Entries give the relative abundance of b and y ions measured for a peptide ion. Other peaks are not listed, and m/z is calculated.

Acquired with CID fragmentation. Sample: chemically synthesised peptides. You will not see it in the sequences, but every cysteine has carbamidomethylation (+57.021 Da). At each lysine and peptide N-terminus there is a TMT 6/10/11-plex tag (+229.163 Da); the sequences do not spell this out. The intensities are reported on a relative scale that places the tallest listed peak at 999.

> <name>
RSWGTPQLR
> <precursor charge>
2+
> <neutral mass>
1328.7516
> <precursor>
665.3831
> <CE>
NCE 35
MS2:
- 288.20[50] y2
- 358.71[12] b4(2+)
- 386.27[375] b1
- 409.23[12] b5(2+)
- 416.26[25] y3
- 457.76[25] b6(2+)
- 472.75[12] y8(2+)
- 473.30[75] b2
- 513.31[287] y4
- 521.79[649] b7(2+)
- 578.33[699] b8(2+)
- 614.36[75] y5
- 659.38[50] b3
- 671.38[100] y6
- 716.40[50] b4
- 817.45[162] b5
- 857.46[312] y7
- 914.50[12] b6
- 944.49[999] y8
- 1042.56[187] b7
- 1155.65[637] b8
//

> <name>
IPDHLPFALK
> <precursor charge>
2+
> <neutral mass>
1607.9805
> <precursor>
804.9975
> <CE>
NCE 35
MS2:
- 343.25[470] b1
- 376.28[450] y1
- 402.76[10] y5(2+)
- 440.31[10] b2
- 489.36[330] y2
- 525.30[10] b7(2+)
- 527.83[50] y7(2+)
- 555.33[999] b3
- 560.40[370] y3
- 633.87[220] y9(2+)
- 692.39[689] b4
- 707.47[120] y4
- 917.60[150] y6
- 1049.60[30] b7
- 1054.66[779] y7
- 1120.64[60] b8
- 1169.69[20] y8
- 1233.72[90] b9
- 1266.74[789] y9
//

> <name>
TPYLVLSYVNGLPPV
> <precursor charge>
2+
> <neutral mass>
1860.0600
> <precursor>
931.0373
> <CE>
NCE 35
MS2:
- 312.19[460] y3
- 596.34[20] y6
- 695.41[30] y7
- 704.42[20] b4
- 803.49[100] b5
- 858.47[30] y8
- 916.57[50] b6
- 1003.60[10] b7
- 1058.59[70] y10
- 1166.67[40] b8
- 1265.73[30] b9
- 1379.78[10] b10
- 1549.88[999] b12
//

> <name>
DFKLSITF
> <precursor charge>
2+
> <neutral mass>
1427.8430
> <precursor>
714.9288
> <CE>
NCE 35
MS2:
- 267.13[40] y2
- 469.30[20] y6(2+)
- 481.81[180] b4(2+)
- 492.27[10] b2
- 525.32[460] b5(2+)
- 580.33[10] y5
- 581.87[420] b6(2+)
- 632.39[999] b7(2+)
- 849.52[30] b3
- 962.61[60] b4
- 1049.64[50] b5
- 1162.72[50] b6
//

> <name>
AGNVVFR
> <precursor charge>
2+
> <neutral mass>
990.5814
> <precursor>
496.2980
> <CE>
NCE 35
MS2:
- 175.12[260] y1
- 260.67[10] y4(2+)
- 301.21[70] b1
- 322.19[50] y2
- 358.23[30] b2
- 421.26[40] y3
- 472.27[200] b3
- 520.32[40] y4
- 571.34[609] b4
- 634.37[40] y5
- 670.41[999] b5
- 691.39[210] y6
- 817.48[470] b6
//

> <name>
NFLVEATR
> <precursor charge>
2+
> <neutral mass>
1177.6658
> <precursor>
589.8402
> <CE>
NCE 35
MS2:
- 175.12[130] y1
- 276.17[20] y2
- 288.16[10] y5(2+)
- 344.21[220] b1
- 344.70[60] y6(2+)
- 347.20[559] y3
- 418.24[20] y7(2+)
- 476.25[100] y4
- 491.28[260] b2
- 575.31[240] y5
- 604.37[470] b3
- 688.40[240] y6
- 703.43[559] b4
- 832.48[999] b5
- 835.47[340] y7
- 903.51[340] b6
- 1004.56[310] b7
//

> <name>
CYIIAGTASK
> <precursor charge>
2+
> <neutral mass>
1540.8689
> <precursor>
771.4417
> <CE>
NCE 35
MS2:
- 376.28[130] y1
- 390.20[280] b1
- 463.31[230] y2
- 534.34[130] y3
- 553.26[519] b2
- 635.39[140] y4
- 666.35[999] b3
- 692.41[649] y5
- 763.45[470] y6
- 779.43[320] b4
- 850.47[410] b5
- 876.54[719] y7
- 907.49[120] b6
- 989.62[310] y8
- 1008.54[110] b7
- 1079.58[50] b8
- 1152.68[280] y9
- 1166.61[70] b9
//

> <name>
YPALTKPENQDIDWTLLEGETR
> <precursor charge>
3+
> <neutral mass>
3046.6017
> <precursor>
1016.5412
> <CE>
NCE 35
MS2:
- 393.23[180] b1
- 462.23[100] y4
- 490.29[20] b2
- 552.79[10] y9(2+)
- 561.32[20] b3
- 566.86[140] b6(2+)
- 591.27[50] y5
- 674.41[70] b4
- 679.91[70] b8(2+)
- 704.36[40] y6
- 736.93[50] b9(2+)
- 775.46[30] b5
- 788.39[20] y13(2+)
- 800.96[30] b10(2+)
- 817.44[50] y7
- 845.41[40] y14(2+)
- 858.47[490] b11(2+)
- 909.93[40] y15(2+)
- 915.01[90] b12(2+)
- 918.49[80] y8
- 958.46[40] y16(2+)
- 972.53[509] b13(2+)
- 1065.57[70] b14(2+)
- 1104.57[350] y9
- 1116.09[60] b15(2+)
- 1132.71[60] b6
- 1137.08[40] y17(2+)
- 1172.63[110] b16(2+)
- 1187.61[60] y18(2+)
- 1219.60[100] y10
- 1229.18[90] b17(2+)
- 1244.15[50] y19(2+)
- 1279.67[30] y20(2+)
- 1293.70[100] b18(2+)
- 1322.21[50] b19(2+)
- 1328.19[999] y21(2+)
- 1332.68[220] y11
- 1386.73[100] b20(2+)
- 1437.25[130] b21(2+)
- 1447.71[190] y12
- 1575.76[30] y13
- 1689.81[50] y14
- 1715.94[20] b11
- 1915.90[80] y16
- 1944.05[10] b13
//

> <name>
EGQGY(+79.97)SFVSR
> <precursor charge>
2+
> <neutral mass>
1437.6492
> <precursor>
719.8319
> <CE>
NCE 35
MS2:
- 262.15[360] y2
- 359.21[679] b1
- 361.22[200] y3
- 416.23[300] b2
- 448.19[50] y7(2+)
- 508.29[150] y4
- 512.22[30] y8(2+)
- 540.73[40] y9(2+)
- 544.29[450] b3
- 595.32[190] y5
- 601.31[170] b4
- 838.35[110] y6
- 844.34[210] b5
- 895.37[450] y7
- 931.38[200] b6
- 1023.43[20] y8
- 1078.44[529] b7
- 1080.45[989] y9
- 1177.51[999] b8
- 1264.54[230] b9
//

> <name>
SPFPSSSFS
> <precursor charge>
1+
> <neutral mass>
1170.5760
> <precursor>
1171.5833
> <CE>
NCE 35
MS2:
- 427.18[20] y4
- 514.21[40] y5
- 561.32[609] b3
- 611.27[999] y6
- 658.38[10] b4
- 745.41[280] b5
- 758.34[140] y7
- 832.44[220] b6
- 855.39[759] y8
- 919.47[649] b7
- 1066.54[819] b8
//

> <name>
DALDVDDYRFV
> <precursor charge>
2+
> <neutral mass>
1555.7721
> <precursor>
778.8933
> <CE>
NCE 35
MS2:
- 345.20[60] b1
- 416.23[30] b2
- 514.74[20] y8(2+)
- 529.32[50] b3
- 584.32[999] y4
- 644.35[370] b4
- 646.82[60] b9(2+)
- 699.35[230] y5
- 720.35[140] b10(2+)
- 743.41[60] b5
- 814.37[20] y6
- 858.44[230] b6
- 913.44[230] y7
- 973.47[899] b7
- 1028.47[40] y8
- 1136.53[20] b8
- 1141.55[20] y9
- 1212.59[60] y10
//